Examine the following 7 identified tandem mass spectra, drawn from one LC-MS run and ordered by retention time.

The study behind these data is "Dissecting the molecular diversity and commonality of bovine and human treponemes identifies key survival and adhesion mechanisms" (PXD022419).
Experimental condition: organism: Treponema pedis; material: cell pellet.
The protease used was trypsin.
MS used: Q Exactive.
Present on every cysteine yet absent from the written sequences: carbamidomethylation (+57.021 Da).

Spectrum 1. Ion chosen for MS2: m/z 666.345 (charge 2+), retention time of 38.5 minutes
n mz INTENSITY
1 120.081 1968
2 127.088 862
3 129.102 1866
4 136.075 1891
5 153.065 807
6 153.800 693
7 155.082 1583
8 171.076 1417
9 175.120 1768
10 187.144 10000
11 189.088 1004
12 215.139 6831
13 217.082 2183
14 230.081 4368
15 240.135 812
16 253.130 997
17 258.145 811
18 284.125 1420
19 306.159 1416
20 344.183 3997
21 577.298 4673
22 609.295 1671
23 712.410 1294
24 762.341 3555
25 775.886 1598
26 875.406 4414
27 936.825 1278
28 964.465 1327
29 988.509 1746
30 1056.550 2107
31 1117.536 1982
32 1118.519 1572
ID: TIEIINTDAEGR [high, 90%]
Protein: Probable cytosol aminopeptidase (pepA, S5ZYP5) | Location: 317-328
Labelled peaks:
y(1)	175.12
y(7)	762.34
y(9)	988.51
b(2)	215.14
b(3)	344.18
a(2)	187.14
int(TD-CO)	189.09
int(TD)	217.08

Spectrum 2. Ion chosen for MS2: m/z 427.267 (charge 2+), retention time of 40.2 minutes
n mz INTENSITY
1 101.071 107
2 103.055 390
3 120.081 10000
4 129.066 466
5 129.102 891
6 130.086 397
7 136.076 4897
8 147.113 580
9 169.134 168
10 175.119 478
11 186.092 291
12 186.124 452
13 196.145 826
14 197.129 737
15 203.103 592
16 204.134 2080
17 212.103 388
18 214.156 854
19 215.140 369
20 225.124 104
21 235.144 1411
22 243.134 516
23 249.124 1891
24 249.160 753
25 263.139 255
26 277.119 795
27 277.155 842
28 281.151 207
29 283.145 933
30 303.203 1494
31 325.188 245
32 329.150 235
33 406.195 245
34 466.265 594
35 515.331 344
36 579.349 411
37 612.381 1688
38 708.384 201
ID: QIPNLLR [high, 90%]
Protein: Uncharacterized protein (TPE_2547, S6A962) | Location: 563-569
Labelled peaks:
y(1)	175.12
y(4)	515.33
y(5)	612.38
b(2)-NH3	225.12
a(1)	101.07
a(2)	214.16

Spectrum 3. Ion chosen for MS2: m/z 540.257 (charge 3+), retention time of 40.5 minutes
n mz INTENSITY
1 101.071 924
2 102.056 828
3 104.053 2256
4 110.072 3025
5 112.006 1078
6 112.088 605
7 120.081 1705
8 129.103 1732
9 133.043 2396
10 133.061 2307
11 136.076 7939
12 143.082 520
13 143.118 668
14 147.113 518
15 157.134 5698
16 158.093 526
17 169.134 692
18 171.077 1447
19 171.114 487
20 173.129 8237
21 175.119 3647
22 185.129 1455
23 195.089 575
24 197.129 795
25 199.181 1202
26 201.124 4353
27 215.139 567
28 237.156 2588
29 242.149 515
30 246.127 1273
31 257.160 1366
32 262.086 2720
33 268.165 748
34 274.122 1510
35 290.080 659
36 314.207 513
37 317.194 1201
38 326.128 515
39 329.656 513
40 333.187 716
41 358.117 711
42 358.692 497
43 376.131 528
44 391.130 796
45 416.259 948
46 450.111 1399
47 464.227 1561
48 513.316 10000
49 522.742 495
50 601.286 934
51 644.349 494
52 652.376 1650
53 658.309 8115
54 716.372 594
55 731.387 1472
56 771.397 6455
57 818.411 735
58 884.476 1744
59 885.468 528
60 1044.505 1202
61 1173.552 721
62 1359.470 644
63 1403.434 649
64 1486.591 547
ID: ALTCECIIGHMASR [very high, 99%]
Protein: Metal dependent phosphohydrolase (TPE_1432, S5ZMV1) | Location: 149-162
Labelled peaks:
y(1)	175.12
y(3)	333.19
y(4)	464.23
y(5)	601.29
y(6)	658.31
y(6)^2	329.66
y(7)	771.40
y(8)	884.48
y(9)	1044.51
y(10)	1173.55
b(2)	185.13
y(1)-NH3	158.09
b(3)-H2O	268.17
a(2)	157.13
int(GHM)	326.13
int(TCE)	391.13
int(CEC)	450.11
imm E	102.06
imm M	104.05
imm H	110.07
imm R-NH3	112.09
imm C(cam)	133.04
Likely interfering peptide: TVIICNTSSMPVAAR/3 at m/z 540.61, with b(2) 201.12, b(3) 314.21, y(3) 317.19, y(4) 416.26, y(5) 513.32, y(7) 731.39

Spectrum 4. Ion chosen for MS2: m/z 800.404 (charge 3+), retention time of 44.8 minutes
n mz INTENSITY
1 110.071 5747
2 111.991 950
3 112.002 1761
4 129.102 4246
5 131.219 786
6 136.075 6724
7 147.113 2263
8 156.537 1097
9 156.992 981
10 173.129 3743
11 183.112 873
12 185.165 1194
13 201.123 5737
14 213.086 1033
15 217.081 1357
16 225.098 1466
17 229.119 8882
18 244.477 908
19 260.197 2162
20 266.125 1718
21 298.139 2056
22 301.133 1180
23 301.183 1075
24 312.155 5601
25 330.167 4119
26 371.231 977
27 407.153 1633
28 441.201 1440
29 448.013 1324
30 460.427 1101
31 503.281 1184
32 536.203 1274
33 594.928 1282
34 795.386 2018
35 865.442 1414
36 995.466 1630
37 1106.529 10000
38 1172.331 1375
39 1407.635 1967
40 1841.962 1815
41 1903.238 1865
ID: IDTVVLSHQHYPDVEYNELK [high, 90%]
Protein: S-adenosylmethionine synthase (metK, S6A5A6) | Location: 235-254
Labelled peaks:
y(1)	147.11
y(2)	260.20
y(4)	503.28
y(6)	795.39
y(9)	1106.53
b(2)	229.12
b(3)	330.17
y(1)-H2O	129.10
y(3)-H2O	371.23
b(3)-H2O	312.16
a(2)	201.12
int(PD)	213.09
int(DT)	217.08
int(SH)	225.10
int(HQ)	266.13
int(EYN)	407.15
int(PDVE)	441.20
int(EYNE)	536.20
imm H	110.07
imm Y	136.08

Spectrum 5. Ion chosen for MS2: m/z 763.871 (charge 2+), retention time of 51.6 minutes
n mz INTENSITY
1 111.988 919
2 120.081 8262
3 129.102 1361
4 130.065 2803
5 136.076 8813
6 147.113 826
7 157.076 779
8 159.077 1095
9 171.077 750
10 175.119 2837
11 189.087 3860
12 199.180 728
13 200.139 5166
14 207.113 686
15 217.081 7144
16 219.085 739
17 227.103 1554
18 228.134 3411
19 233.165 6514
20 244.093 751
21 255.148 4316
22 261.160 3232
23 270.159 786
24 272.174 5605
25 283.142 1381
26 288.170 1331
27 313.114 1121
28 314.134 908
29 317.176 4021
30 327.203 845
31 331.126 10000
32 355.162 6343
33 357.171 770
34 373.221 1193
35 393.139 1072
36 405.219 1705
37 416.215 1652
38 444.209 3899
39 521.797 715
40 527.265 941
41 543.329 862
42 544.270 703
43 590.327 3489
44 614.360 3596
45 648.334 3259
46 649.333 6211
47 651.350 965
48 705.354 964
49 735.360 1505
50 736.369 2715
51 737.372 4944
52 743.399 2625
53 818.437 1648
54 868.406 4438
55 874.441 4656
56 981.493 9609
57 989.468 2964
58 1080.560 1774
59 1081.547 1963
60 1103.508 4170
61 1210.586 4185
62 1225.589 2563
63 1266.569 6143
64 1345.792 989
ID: LFYNDMEAAVTPR [very high, 99%]
Protein: cysteine desulfurase (TPE_1192, S5ZM70) | Location: 127-139
Labelled peaks:
y(1)	175.12
y(2)	272.17
y(3)	373.22
y(5)	543.33
y(6)	614.36
y(7)	743.40
y(8)	874.44
y(9)	989.47
y(10)	1103.51
y(11)	1266.57
b(2)	261.16
y(2)-NH3	255.15
a(2)	233.17
int(YND)	393.14
imm F	120.08
imm Y	136.08

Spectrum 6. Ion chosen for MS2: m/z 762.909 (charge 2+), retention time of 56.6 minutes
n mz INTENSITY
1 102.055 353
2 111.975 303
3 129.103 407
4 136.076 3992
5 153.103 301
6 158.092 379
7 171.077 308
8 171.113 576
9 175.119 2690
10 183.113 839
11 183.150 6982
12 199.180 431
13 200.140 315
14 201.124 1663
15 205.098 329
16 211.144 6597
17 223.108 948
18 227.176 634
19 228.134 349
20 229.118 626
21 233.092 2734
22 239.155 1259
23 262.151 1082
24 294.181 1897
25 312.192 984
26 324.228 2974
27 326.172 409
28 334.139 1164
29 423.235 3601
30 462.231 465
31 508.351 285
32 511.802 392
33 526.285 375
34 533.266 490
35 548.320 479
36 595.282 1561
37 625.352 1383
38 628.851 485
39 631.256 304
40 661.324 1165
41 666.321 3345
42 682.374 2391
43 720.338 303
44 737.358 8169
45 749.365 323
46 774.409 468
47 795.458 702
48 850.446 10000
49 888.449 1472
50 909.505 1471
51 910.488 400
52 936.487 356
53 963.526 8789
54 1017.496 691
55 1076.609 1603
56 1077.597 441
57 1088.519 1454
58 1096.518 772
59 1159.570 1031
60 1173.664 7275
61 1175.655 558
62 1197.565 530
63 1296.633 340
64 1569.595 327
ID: YSTPIILAAGDTFR [very high, 99%]
Protein: Signal recognition particle-docking protein sY (sY, S6A4H6) | Location: 117-130
Labelled peaks:
y(1)	175.12
y(3)	423.24
y(5)	595.28
y(6)	666.32
y(7)	737.36
y(8)	850.45
y(9)	963.53
y(10)	1076.61
y(11)	1173.66
y(1)-NH3	158.09
y(7)-NH3	720.34
y(12)-H2O^2	628.85
b(2)-H2O	233.09
b(3)-H2O	334.14
a(2)	223.11
int(PI-CO)	183.15
int(II-CO)	199.18
int(PI)	211.14
int(II)	227.18
int(TPI-H2O)	294.18
int(TPI)	312.19
int(PII)	324.23
int(PIILA)	508.35
imm Y	136.08

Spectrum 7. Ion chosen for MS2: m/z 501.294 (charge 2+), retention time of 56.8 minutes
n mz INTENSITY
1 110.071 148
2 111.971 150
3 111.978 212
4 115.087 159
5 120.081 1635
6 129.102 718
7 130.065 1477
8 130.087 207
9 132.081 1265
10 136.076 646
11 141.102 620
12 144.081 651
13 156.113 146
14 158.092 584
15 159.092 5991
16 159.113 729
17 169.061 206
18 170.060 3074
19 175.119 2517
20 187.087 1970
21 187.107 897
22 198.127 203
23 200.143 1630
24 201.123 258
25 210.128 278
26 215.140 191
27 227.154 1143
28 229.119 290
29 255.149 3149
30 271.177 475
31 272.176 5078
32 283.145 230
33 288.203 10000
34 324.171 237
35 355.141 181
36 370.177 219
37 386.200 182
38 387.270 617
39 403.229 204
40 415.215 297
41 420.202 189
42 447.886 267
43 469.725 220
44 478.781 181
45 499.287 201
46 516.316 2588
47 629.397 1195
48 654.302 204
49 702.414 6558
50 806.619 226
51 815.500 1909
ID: WISVLDIR [very high, 99%]
Protein: DNA ligase (ligA, S5ZVM5) | Location: 418-425
Labelled peaks:
y(1)	175.12
y(2)	288.20
y(3)	403.23
y(4)	516.32
y(6)	702.41
y(7)	815.50
y(1)-NH3	158.09
y(2)-NH3	271.18
y(3)-NH3	386.20
y(4)-NH3	499.29
a(2)	272.18
int(SV-CO)	159.11
int(SV)	187.11
int(IS)	201.12
int(LD)	229.12
imm W	159.09